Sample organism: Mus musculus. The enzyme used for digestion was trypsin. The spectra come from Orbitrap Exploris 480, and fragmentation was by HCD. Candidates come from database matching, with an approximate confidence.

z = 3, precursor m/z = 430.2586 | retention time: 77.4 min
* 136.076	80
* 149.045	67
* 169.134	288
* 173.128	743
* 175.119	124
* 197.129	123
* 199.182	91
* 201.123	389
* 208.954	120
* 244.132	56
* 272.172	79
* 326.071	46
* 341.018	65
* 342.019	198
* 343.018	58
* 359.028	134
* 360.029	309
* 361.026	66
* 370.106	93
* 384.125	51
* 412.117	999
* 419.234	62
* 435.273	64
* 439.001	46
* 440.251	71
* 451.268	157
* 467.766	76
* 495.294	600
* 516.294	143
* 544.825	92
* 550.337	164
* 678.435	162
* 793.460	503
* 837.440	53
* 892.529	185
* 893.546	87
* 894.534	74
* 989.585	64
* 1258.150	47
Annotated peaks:
136.076: imm. Y
169.134: internal VP-CO
173.128: a2
175.119: y1
197.129: internal VP
201.123: b2
244.132: internal DK
440.251: internal PVDK
451.268: y3
495.294: y8 2+
544.825: y9 2+
550.337: y4
678.435: y5
793.460: y6
892.529: y7
989.585: y8
First choice: SLVPVDKVIYR (99%)
Modified residues: none
Chemical formula: C60H101N15O16
Monoisotopic mass: 1287.7551 Da
Bonds covered: 8 of 10
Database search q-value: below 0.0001
Measured neutral mass: 1287.754 Da